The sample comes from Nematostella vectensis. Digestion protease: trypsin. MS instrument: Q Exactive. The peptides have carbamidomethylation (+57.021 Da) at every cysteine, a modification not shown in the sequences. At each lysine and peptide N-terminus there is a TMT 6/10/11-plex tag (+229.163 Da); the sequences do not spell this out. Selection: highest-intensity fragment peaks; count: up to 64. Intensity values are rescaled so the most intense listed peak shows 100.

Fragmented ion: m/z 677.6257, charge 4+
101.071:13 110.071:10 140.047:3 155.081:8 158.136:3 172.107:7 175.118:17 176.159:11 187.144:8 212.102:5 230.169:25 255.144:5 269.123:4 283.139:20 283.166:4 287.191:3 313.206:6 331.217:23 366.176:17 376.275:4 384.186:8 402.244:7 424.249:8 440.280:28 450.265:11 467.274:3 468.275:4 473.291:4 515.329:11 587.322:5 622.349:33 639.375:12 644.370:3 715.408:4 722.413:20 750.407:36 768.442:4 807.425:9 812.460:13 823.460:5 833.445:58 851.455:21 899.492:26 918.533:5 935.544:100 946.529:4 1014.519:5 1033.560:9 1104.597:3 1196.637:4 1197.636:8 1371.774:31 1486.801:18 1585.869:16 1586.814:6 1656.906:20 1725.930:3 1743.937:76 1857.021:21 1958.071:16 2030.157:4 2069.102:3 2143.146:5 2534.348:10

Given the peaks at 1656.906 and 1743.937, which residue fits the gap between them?
The spacing comes out at 87.031. That corresponds to serine (S), residue mass 87.032.

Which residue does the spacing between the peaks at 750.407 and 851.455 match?
The gap equals 101.048 and corresponds to threonine (T), which has a residue mass of 101.048.

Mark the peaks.
y15 (1743.94) | b6-H2O (833.45) | b5 (750.41) | b4 (622.35) | y11 (1371.77) | a2 (440.28) | y9 (899.49) | cleaved tag (230.17) | b1 (331.22) | b6 (851.46) | y16 (1857.02) | int PGQ (283.14) | y14 (1656.91) | a5 (722.41) | y12 (1486.80) | y1 (175.12) | y17 (1958.07) | y13 (1585.87) | y8 (812.46) | imm Q (101.07) | y5 (515.33) | b2-H2O (450.27) | imm H (110.07) | b8-H2O (1033.56) | b20^3 (807.43) | int PG (155.08) | int PGQT (384.19) | y4 (402.24) | y10 (1014.52) | y19 (2143.15) | a6 (823.46) | b2 (468.28) | y7 (715.41) | int DK (473.29) | b7-H2O (946.53) | b3^2 (283.17) | y6 (644.37) | b9-H2O (1104.60) | y15-H2O (1725.93) | y18-NH3 (2069.10)

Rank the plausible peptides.
THPGQTISAVDKDSPAEIGGLR
Confidence: 0.99

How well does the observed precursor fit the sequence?
Taking 677.6249 as the calculated m/z, the error equals +1.1 ppm.

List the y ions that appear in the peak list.
y1, y4, y5, y6, y7, y8, y9, y10, y11, y12, y13, y14, y15, y16, y17 and y19.

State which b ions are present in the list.
b1, b2, b3, b4, b5, b6 and b20.